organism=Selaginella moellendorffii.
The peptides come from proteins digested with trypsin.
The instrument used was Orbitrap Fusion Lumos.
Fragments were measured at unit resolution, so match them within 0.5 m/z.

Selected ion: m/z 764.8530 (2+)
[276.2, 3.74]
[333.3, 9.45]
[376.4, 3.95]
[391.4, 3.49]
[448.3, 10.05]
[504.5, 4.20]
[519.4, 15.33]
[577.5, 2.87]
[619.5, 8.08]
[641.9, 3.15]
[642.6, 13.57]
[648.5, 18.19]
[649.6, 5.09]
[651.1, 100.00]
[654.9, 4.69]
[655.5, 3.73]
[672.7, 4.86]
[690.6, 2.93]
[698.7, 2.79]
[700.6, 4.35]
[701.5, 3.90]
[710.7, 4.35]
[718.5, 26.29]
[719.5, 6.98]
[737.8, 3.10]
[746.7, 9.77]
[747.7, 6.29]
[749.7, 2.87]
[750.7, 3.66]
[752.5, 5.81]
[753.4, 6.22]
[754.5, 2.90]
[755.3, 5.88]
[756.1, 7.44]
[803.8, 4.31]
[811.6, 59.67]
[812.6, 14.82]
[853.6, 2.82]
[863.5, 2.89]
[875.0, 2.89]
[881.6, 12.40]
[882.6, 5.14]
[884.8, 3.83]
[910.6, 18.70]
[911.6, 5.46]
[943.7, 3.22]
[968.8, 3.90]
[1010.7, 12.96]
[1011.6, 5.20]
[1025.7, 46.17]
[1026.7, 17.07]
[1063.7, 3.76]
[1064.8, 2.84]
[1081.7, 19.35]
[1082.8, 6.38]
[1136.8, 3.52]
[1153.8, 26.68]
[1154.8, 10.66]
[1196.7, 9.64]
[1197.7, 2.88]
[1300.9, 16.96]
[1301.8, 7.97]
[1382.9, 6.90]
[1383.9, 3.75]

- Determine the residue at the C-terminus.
  Lysine (K).

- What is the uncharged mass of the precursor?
  Mass (neutral) 1527.691 Da, computed as (m/z − 1.00728) × 2.

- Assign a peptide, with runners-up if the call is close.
  1. DIFQDVYEADWK, almost certain, 99%

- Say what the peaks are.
  y2+ at 333.3 | b3+ at 376.4 | y3+ at 448.3 | b4+ at 504.5 | y4+ at 519.4 | y9++ at 577.5 | b5+ at 619.5 | y5+ at 648.5 | y5+ isotope at 649.6 | y10++ at 651.1 | a6+ at 690.6 | b6-H2O+ at 700.6 | b6+ at 718.5 | b6+ isotope at 719.5 | precursor-H2O++ at 756.1 | y6+ at 811.6 | y6+ isotope at 812.6 | a7+ at 853.6 | b7-H2O+ at 863.5 | b7+ at 881.6 | b7+ isotope at 882.6 | y7+ at 910.6 | y7+ isotope at 911.6 | b8+ at 1010.7 | b8+ isotope at 1011.6 | y8+ at 1025.7 | y8+ isotope at 1026.7 | b9-H2O+ at 1063.7 | b9+ at 1081.7 | b9+ isotope at 1082.8 | y9-NH3+ at 1136.8 | y9+ at 1153.8 | y9+ isotope at 1154.8 | b10+ at 1196.7 | b10+ isotope at 1197.7 | y10+ at 1300.9 | y10+ isotope at 1301.8 | b11+ at 1382.9 | b11+ isotope at 1383.9

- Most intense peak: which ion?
  You are looking at y10++ at m/z 651.1, which corresponds to the last 10 residues (FQDVYEADWK), charge 2+.

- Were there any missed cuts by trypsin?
  Count: 0.

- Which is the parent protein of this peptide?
  Isocitrate dehydrogenase [NADP] (SELMODRAFT_129507, D8T0X0), residues 226 to 237; it is shared, with other genes numbering 1.